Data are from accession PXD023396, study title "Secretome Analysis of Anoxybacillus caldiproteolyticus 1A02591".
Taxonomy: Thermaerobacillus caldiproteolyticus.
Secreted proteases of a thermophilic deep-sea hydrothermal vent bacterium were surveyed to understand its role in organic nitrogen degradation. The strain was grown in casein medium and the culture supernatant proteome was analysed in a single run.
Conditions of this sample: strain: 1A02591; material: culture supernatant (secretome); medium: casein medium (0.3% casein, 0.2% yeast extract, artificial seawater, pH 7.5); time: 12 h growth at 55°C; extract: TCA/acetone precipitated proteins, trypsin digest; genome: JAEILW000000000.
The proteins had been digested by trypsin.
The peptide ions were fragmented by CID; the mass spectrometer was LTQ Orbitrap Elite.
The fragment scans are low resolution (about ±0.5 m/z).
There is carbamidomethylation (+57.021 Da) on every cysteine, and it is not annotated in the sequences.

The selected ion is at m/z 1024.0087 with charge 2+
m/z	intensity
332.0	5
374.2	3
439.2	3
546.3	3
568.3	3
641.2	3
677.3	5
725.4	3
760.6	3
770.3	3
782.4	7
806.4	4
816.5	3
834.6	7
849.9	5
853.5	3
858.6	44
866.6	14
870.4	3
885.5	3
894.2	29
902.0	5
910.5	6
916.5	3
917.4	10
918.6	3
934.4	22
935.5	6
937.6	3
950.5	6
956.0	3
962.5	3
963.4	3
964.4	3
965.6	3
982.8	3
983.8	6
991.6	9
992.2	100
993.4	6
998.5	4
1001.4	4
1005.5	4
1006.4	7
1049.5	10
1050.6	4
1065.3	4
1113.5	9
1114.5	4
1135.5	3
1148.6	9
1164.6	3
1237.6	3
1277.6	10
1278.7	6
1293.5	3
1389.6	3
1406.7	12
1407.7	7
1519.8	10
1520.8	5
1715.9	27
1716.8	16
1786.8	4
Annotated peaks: 374.2 is y3, 546.3 is y5, 677.3 is y6, 806.4 is y7, 934.4 is y8, 1049.5 is y9, 1148.6 is y10, 1277.6 is y11, 1406.7 is y12, 1519.8 is y13, 760.6 is y13(2+), 1715.9 is y15, 858.6 is y15(2+), 1786.8 is y16, 894.2 is y16(2+), 950.5 is y17(2+), 332.0 is b3, 770.3 is b7, 998.5 is b9, 1113.5 is b10, 916.5 is y8-H2O, 917.4 is y8-NH3, 1389.6 is y12-NH3, 935.5 is y8 iso1, 1050.6 is y9 iso1, 1114.5 is b10 iso1, 1278.7 is y11 iso1, 1407.7 is y12 iso1, 1520.8 is y13 iso1, 1716.8 is y15 iso1
Matches:
  M(ox)IAPVLEEVDQEMGDKVK (99%)
Calculated monoisotopic mass: 2046.0013 Da
Precursor error: +0.7 ppm
Backbone bonds with an ion: 13 of 17
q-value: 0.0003
Protein match: Thioredoxin (HNR31_000484, A0A7V9Z462)
Residues: 34-51
Species: Thermaerobacillus caldiproteolyticus
Order not shown by the fragments: P4-V5, G14-D15, K16-K18